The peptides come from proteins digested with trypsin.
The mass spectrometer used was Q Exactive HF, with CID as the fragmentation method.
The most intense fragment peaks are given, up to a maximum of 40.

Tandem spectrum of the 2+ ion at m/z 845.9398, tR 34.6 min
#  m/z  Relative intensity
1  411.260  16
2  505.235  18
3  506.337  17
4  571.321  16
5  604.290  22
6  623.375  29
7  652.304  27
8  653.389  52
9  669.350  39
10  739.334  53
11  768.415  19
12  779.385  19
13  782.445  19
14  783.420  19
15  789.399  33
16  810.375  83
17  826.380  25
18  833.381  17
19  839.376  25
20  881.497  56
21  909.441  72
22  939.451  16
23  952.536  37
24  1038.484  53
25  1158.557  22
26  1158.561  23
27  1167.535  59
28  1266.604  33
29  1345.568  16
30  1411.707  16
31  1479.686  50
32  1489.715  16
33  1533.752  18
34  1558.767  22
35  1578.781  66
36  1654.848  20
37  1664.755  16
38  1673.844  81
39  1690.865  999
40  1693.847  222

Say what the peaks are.
- 411.260: int PLTV
- 505.235: y5
- 506.337: b5-H2O
- 652.304: y6
- 653.389: b6
- 669.350: int PLTVEE
- 739.334: y7
- 782.445: b7
- 789.399: y15 2+
- 810.375: y8
- 881.497: b8
- 909.441: y9
- 952.536: b9
- 1038.484: y10
- 1167.535: y11
- 1266.604: y12
- 1411.707: b14-H2O
- 1690.865: precursor

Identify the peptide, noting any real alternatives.
- LPLTVEEVASFGEGSR | 0.99

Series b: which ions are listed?
b6, b7, b8 and b9.

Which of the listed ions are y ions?
y5, y6, y7, y8, y9, y10, y11, y12 and y15.

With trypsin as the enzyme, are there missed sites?
No missed sites.

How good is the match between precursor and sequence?
Calculated m/z: 845.9360; error: +4.5 ppm.